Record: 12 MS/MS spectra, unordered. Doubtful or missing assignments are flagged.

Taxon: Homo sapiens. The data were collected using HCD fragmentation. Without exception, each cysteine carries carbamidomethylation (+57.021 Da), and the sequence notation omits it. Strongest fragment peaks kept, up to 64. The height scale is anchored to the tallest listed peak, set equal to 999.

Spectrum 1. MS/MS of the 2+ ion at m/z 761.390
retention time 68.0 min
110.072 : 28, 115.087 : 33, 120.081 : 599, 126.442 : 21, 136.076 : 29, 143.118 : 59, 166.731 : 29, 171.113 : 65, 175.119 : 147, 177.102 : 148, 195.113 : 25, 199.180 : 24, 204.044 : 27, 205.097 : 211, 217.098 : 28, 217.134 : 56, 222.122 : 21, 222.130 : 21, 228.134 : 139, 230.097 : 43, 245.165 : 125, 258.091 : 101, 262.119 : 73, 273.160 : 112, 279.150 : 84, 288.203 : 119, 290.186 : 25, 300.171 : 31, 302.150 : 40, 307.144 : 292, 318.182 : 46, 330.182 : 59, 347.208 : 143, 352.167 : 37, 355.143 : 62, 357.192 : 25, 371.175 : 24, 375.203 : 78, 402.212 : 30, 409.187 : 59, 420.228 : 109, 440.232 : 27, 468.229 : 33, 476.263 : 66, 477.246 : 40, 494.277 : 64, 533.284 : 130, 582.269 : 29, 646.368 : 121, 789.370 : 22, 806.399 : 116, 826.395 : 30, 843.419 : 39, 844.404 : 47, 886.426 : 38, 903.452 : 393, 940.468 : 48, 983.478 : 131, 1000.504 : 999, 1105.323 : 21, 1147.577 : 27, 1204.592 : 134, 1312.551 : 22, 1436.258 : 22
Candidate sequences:
* FGLGFPPCLGGPFR (high)
Matched intensity: 71%
Peaks accounted for:
ion	m/z
immonium F	120.081
int(GL-CO)	143.118
int(GL)	171.113
y(1)	175.119
a(2)	177.102
int(PP)	195.113
b(2)	205.097
int(GLG)	228.134
int(PC-CO)	230.097
int(PC)	258.091
a(3)	290.186
b(3)-H2O	300.171
int(GFP)	302.150
b(3)	318.182
a(4)	347.208
int(PPC)	355.143
b(4)-H2O	357.192
int(PCL)	371.175
b(4)	375.203
y(3)-NH3	402.212
int(PPCL)	468.229
y(4)	476.263
y(5)	533.284
int(PPCLGG)	582.269
y(6)	646.368
y(7)-NH3	789.370
y(7)	806.399
y(8)-NH3	886.426
y(8)	903.452
y(9)-NH3	983.478
y(9)	1000.504
y(10)	1147.577
y(11)	1204.592

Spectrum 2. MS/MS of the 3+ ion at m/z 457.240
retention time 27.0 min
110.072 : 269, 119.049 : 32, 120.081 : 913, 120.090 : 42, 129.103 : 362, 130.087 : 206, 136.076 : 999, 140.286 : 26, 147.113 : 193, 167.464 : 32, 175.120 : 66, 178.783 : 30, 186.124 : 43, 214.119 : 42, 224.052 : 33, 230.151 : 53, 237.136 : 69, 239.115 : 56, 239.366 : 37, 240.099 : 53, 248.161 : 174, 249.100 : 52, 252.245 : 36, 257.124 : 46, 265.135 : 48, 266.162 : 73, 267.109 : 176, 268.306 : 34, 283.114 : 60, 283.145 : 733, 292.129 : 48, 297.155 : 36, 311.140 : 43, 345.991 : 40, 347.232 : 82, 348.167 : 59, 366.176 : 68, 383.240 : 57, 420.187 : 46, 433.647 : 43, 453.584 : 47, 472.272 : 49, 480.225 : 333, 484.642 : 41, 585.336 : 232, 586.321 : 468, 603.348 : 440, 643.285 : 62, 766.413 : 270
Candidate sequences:
* YIKGCYTHVTK (fairly high)
Matched intensity: 34%
Peaks accounted for:
ion	m/z
immonium H	110.072
y(1)-H2O	129.103
y(1)-NH3	130.087
immonium Y	136.076
y(1)	147.113
y(2)-H2O	230.151
y(2)	248.161
y(3)	347.232
y(5)	585.336

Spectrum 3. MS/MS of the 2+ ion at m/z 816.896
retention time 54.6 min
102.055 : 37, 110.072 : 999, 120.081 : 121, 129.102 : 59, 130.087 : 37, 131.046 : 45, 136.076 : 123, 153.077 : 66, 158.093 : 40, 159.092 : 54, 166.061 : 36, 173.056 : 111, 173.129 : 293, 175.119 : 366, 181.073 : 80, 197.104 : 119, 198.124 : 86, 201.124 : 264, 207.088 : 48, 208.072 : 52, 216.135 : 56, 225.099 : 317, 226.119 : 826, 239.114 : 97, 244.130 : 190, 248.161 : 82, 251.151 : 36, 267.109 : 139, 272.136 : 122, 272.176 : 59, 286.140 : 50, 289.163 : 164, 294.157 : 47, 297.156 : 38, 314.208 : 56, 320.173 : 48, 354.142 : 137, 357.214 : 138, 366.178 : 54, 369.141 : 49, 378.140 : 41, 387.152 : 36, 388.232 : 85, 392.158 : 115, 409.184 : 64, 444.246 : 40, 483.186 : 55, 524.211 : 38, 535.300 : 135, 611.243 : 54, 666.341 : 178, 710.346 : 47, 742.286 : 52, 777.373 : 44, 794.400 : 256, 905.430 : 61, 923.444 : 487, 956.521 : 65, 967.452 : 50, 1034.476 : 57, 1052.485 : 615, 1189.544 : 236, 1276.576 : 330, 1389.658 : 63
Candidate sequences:
* [+43.0058]-SILSHEEQMFVNR (high)
Matched intensity: 83%
Peaks accounted for:
ion	m/z
immonium E	102.055
immonium H	110.072
immonium F	120.081
b(1)	131.046
y(1)-NH3	158.093
int(LS-CO)	173.129
y(1)	175.119
int(SH-CO)	197.104
int(LS)	201.124
int(SH-H2O)	207.088
a(2)	216.135
int(SH)	225.099
b(2)-H2O	226.119
int(HE-CO)	239.114
b(2)	244.130
int(HE)	267.109
y(2)-NH3	272.136
y(2)	289.163
int(ILS)	314.208
int(SHE)	354.142
b(3)	357.214
int(EEQ-H2O)	369.141
int(EEQ)	387.152
y(3)	388.232
b(4)	444.246
int(SHEE)	483.186
int(HEEQ)	524.211
y(4)	535.300
y(5)	666.341
b(6)	710.346
y(6)-NH3	777.373
y(6)	794.400
y(7)-H2O	905.430
y(7)	923.444
b(8)	967.452
y(8)-H2O	1034.476
y(8)	1052.485
y(9)	1189.544
y(10)	1276.576
y(11)	1389.658

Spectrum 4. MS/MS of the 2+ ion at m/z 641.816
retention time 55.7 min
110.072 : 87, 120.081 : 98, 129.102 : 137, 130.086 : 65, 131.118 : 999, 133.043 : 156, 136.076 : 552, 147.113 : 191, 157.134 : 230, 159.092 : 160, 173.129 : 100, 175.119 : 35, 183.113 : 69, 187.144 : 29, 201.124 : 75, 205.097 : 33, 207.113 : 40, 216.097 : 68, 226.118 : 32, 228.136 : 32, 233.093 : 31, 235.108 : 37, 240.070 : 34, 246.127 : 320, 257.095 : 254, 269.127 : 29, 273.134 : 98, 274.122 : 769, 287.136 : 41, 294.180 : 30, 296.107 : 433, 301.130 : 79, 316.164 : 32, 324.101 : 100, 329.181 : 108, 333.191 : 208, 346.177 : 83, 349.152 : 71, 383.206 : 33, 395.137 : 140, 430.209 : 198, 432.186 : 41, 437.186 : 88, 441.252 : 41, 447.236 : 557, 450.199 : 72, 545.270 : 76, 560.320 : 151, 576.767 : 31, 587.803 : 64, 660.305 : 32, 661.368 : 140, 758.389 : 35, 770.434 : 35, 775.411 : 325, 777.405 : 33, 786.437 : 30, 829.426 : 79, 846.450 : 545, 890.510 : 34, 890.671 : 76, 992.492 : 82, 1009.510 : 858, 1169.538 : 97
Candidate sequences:
* LCYANTINWK (high)
Matched intensity: 72%
Peaks accounted for:
ion	m/z
y(1)-H2O	129.102
y(1)-NH3	130.086
immonium C(cam)	133.043
immonium Y	136.076
y(1)	147.113
immonium W	159.092
int(YA-CO)	207.113
int(NT)	216.097
int(IN)	228.136
int(YA)	235.108
a(2)	246.127
int(ANT-H2O)	269.127
int(NW-CO)	273.134
b(2)	274.122
int(ANT)	287.136
int(CY-CO)	296.107
int(NW)	301.130
y(2)-NH3	316.164
int(CY)	324.101
int(NTI)	329.181
y(2)	333.191
int(YAN)	349.152
int(CYA)	395.137
y(3)-NH3	430.209
b(3)	437.186
y(3)	447.236
int(YANT)	450.199
y(4)	560.320
y(9)-NH3++	576.767
y(5)	661.368
y(6)-NH3	758.389
y(6)	775.411
y(7)-NH3	829.426
y(7)	846.450
y(8)-NH3	992.492
y(8)	1009.510
y(9)	1169.538

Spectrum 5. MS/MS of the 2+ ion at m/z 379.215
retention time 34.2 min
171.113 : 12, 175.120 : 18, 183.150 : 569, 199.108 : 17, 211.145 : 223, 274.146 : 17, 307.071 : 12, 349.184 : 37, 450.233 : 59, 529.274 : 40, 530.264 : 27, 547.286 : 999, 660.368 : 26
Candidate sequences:
* PLPTSSR (high)
Matched intensity: 99%
Peaks accounted for:
ion	m/z
int(PT-CO)	171.113
y(1)	175.120
a(2)	183.150
int(PT)	199.108
b(2)	211.145
y(5)++	274.146
y(3)	349.184
y(4)	450.233
y(5)-H2O	529.274
y(5)-NH3	530.264
y(5)	547.286
y(6)	660.368

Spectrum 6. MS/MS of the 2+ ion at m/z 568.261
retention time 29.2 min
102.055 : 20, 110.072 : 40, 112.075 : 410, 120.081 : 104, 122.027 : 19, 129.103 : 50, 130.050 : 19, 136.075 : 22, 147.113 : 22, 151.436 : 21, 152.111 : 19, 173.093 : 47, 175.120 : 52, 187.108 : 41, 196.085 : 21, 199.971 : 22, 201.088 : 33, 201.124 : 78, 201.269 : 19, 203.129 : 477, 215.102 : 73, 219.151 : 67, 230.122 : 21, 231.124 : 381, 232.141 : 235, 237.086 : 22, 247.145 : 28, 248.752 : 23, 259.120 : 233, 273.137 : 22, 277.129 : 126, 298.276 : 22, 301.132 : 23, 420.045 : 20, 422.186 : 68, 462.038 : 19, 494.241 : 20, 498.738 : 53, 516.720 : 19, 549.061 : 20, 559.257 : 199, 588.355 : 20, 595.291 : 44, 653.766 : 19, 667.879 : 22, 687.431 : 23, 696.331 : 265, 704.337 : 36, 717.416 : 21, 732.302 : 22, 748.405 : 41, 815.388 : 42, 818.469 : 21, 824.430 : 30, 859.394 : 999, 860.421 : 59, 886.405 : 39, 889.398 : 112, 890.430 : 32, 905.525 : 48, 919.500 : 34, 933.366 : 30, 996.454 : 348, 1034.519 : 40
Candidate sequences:
* [+42.0106]-PHYTTFDGR (high)
Matched intensity: 59%
Peaks accounted for:
ion	m/z
immonium H	110.072
a(1)	112.075
immonium F	120.081
immonium Y	136.075
y(1)	175.120
y(2)	232.141
b(2)-H2O	259.120
int(HY-CO)	273.137
b(2)	277.129
int(HY)	301.132
b(3)-H2O	422.186
y(4)	494.241
y(8)++	498.738
prec-H2O++	559.257
y(5)	595.291
y(6)	696.331
y(7)	859.394
y(8)	996.454

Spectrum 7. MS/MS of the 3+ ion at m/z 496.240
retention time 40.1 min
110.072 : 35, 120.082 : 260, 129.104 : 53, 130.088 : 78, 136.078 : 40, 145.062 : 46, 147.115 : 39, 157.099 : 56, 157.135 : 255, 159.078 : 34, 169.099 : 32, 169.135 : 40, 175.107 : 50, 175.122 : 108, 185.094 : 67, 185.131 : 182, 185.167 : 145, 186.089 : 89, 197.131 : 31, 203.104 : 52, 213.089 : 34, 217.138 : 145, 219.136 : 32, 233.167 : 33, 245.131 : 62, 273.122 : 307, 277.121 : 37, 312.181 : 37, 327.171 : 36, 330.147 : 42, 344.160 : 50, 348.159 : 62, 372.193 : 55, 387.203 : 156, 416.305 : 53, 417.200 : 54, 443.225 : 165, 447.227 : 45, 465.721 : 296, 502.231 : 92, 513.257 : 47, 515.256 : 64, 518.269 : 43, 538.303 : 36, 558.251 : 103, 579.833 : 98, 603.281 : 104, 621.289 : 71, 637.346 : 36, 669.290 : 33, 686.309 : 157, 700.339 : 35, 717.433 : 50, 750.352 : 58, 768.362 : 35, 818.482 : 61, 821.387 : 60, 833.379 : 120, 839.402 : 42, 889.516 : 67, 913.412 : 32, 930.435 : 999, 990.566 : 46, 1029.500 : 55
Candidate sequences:
* LASGQVPFQDMHR selected as M+1 (medium)
* LASGQ[+0.9840]VPFQDMHR (very low)
A deamidated peptide is hard to tell from a heavier isotope of the unmodified one.
Peaks accounted for, taking the likeliest candidate:
ion	m/z
immonium H	110.072
immonium F	120.082
int(SG)	145.062
a(2)	157.135
int(AS)	159.078
int(VP-CO)	169.135
y(1)	175.122
b(2)	185.131
int(GQ)	186.089
int(VP)	197.131
int(PF-CO)	217.138
int(PF)	245.131
int(SGQ)	273.122
y(2)	312.181
int(ASGQ)	344.160
int(SGQV)	372.193
y(3)	443.225
y(7)++	465.721
y(8)++	515.256
b(6)-H2O	538.303
y(4)	558.251
y(5)-NH3	669.290
y(5)	686.309
y(6)	833.379
y(7)-NH3	913.412
y(7)	930.435
y(8)	1029.500

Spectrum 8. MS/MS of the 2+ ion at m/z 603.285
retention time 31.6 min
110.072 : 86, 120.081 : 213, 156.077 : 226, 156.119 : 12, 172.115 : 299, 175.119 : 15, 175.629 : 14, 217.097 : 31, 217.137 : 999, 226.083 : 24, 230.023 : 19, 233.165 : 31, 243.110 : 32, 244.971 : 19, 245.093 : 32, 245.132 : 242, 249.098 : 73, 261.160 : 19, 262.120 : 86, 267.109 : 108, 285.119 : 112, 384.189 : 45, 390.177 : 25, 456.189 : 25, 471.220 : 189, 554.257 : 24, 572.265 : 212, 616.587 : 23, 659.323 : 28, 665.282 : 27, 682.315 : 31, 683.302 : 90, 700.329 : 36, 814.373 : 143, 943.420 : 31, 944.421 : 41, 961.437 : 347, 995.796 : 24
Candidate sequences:
* MIFNQTSVEH (high)
Matched intensity: 83%
Peaks accounted for:
ion	m/z
immonium H	110.072
immonium F	120.081
y(1)	156.077
a(2)	217.137
int(IF-CO)	233.165
int(NQ)	243.110
b(2)	245.132
int(IF)	261.160
int(FN)	262.120
y(2)-H2O	267.109
y(2)	285.119
y(3)	384.189
int(FNQ)	390.177
y(4)	471.220
y(5)-H2O	554.257
y(5)	572.265
y(6)-H2O	682.315
y(6)-NH3	683.302
y(6)	700.329
y(7)	814.373
y(8)-H2O	943.420
y(8)-NH3	944.421
y(8)	961.437

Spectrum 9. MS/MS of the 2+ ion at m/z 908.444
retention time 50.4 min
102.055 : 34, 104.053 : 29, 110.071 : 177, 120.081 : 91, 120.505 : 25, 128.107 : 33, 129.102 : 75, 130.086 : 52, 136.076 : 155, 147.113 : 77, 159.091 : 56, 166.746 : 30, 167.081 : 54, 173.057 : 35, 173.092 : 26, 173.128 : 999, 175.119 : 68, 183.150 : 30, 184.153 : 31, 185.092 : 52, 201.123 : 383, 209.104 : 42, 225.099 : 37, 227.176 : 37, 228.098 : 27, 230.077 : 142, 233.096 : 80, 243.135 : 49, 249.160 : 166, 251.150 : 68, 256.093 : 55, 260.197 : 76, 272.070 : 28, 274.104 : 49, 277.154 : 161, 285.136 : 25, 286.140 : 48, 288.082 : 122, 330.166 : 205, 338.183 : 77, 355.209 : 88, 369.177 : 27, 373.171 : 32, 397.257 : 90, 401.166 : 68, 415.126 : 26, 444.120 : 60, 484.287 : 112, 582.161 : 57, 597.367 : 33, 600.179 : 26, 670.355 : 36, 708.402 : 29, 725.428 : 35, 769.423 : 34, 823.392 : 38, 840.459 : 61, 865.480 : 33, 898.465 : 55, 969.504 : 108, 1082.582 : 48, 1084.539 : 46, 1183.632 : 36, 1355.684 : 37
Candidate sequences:
* SIEMN[+0.9840]GTLEDQLSHLK (high)
Matched intensity: 59%
Peaks accounted for:
ion	m/z
immonium E	102.055
immonium M	104.053
immonium H	110.071
y(1)-H2O	129.102
y(1)-NH3	130.086
y(1)	147.113
int(N[+0.9840]G)	173.057
a(2)	173.128
b(2)	201.123
int(SH)	225.099
int(IE)	243.135
int(HL)	251.150
int(N[+0.9840]GT-H2O)	256.093
y(2)	260.197
int(N[+0.9840]GT)	274.104
b(3)	330.166
int(LSH)	338.183
y(3)	397.257
y(4)	484.287
y(5)	597.367
y(6)-NH3	708.402
y(6)	725.428
y(7)	840.459
y(8)	969.504
y(9)	1082.582
y(10)	1183.632
y(12)	1355.684

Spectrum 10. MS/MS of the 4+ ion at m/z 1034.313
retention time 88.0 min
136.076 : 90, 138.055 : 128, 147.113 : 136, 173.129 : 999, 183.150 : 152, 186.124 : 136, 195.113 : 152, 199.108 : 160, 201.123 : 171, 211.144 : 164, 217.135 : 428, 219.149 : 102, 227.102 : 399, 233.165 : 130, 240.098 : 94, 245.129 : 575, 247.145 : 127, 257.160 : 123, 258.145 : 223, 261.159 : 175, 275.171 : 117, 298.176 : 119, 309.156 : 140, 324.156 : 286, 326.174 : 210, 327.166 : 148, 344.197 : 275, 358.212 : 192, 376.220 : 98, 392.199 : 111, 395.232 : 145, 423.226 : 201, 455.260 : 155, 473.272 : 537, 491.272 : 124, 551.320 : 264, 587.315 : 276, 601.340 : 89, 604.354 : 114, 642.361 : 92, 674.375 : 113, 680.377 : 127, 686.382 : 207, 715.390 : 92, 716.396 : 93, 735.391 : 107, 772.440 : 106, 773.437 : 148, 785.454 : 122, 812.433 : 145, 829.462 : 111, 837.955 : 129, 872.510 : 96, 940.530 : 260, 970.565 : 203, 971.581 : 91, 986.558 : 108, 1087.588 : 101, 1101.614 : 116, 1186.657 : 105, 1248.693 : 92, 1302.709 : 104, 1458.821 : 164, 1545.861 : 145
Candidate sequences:
* SIPPEVKFNKPFVFLMIEQNTKSPLFMGKVVNPTQK selected as M+1 (low)
* SIPPEVKFNKPFVFLMIEQN[+0.9840]TKSPLFMGKVVNPTQK (very low)
* SIPPEVKFNKPFVFLMIEQ[+0.9840]NTKSPLFMGKVVNPTQK (very low)
* SIPPEVKFN[+0.9840]KPFVFLMIEQNTKSPLFMGKVVNPTQK (very low)
Peaks accounted for, taking the likeliest candidate:
ion	m/z
y(1)	147.113
a(2)	173.129
b(2)	201.123
y(2)-H2O	257.160
y(2)-NH3	258.145
y(2)	275.171
b(3)	298.176
int(PTQ-H2O)	309.156
int(PPE)	324.156
int(PEV)	326.174
int(PTQ)	327.166
int(PFV)	344.197
y(3)-H2O	358.212
y(3)	376.220
int(FLM)	392.199
b(4)	395.232
int(PPEV)	423.226
y(4)-H2O	455.260
y(4)	473.272
int(VFLM)	491.272
int(PPEVK)	551.320
y(5)	587.315
int(PEVKF)	601.340
int(PFVFL)	604.354
int(PLFMGK)	674.375
y(6)	686.382
int(PFVFLM)	735.391
y(14)++	773.437
y(7)	785.454
b(15)++	872.510
y(9)	970.565
y(10)	1101.614
y(11)	1248.693
y(13)	1458.821
y(14)	1545.861

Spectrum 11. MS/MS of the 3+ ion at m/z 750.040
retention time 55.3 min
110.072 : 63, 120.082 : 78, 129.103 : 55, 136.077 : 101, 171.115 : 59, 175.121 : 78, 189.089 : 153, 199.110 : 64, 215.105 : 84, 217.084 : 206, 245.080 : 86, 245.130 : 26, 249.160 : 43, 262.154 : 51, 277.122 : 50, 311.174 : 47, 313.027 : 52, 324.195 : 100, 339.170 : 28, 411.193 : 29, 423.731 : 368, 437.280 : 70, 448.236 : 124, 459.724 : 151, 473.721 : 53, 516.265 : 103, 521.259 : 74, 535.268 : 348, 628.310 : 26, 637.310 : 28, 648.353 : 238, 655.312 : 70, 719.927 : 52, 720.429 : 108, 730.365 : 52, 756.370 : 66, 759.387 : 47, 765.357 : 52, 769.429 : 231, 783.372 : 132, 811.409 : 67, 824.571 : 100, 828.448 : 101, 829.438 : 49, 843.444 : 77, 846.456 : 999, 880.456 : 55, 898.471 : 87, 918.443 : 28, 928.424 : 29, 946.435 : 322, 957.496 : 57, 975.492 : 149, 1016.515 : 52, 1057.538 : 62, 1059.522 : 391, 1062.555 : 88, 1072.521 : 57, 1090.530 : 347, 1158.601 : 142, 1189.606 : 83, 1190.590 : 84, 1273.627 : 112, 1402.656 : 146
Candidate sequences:
* SETSIHQYLVDEPTLSWSR (high)
Matched intensity: 74%
Peaks accounted for:
ion	m/z
immonium H	110.072
immonium Y	136.077
int(PT-CO)	171.115
y(1)	175.121
a(2)	189.089
int(PT)	199.110
int(VD)	215.105
b(2)	217.084
int(DE)	245.080
y(2)-NH3	245.130
y(2)	262.154
y(7)++	423.731
y(3)	448.236
b(8)++	473.721
b(9)-H2O++	521.259
y(4)	535.268
b(11)-H2O++	628.310
b(11)++	637.310
y(5)	648.353
b(6)	655.312
b(7)-H2O	765.357
b(7)	783.372
y(7)-H2O	828.448
y(7)-NH3	829.438
y(7)	846.456
a(8)	918.443
b(8)-H2O	928.424
b(8)	946.435
y(8)-H2O	957.496
y(8)	975.492
y(17)++	1016.515
b(9)	1059.522
y(9)-H2O	1072.521
y(9)	1090.530
b(10)	1158.601
y(10)	1189.606
b(11)	1273.627
b(12)	1402.656

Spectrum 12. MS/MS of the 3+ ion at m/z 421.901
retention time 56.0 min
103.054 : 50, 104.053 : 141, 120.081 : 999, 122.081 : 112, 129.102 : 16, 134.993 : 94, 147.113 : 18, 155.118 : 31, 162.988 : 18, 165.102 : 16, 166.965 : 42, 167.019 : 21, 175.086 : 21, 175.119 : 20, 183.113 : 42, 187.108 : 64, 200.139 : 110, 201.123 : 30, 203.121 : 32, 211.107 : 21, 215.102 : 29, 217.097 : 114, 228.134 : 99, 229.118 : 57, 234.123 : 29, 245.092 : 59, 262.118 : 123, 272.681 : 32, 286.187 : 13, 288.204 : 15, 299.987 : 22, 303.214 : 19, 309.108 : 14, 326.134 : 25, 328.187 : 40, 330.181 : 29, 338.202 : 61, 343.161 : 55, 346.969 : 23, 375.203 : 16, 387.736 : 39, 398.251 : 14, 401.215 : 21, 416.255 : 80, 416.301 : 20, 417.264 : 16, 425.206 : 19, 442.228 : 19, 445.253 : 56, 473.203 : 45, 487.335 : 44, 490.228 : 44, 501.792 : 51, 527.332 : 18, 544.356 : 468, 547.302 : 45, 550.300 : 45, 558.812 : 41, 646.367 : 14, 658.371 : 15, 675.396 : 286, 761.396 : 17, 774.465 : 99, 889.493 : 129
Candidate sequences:
* FNLDVMGALRK (high)
Matched intensity: 77%
Peaks accounted for:
ion	m/z
immonium M	104.053
immonium F	120.081
y(1)-H2O	129.102
y(1)	147.113
int(DV-CO)	187.108
y(3)-NH3++	200.139
int(LD-CO)	201.123
int(DV)	215.102
int(NL)	228.134
int(LD)	229.118
a(2)	234.123
b(2)-NH3	245.092
b(2)	262.118
y(5)++	272.681
y(2)-NH3	286.187
y(2)	303.214
int(LDV)	328.187
y(6)++	338.202
int(NLD)	343.161
b(3)	375.203
y(7)++	387.736
int(GALR)	398.251
y(3)	416.301
int(NLDV)	442.228
y(8)++	445.253
b(4)-NH3	473.203
y(4)	487.335
b(4)	490.228
y(9)++	501.792
y(5)-NH3	527.332
y(5)	544.356
y(10)++	558.812
y(6)-NH3	658.371
y(6)	675.396
y(7)	774.465
y(8)	889.493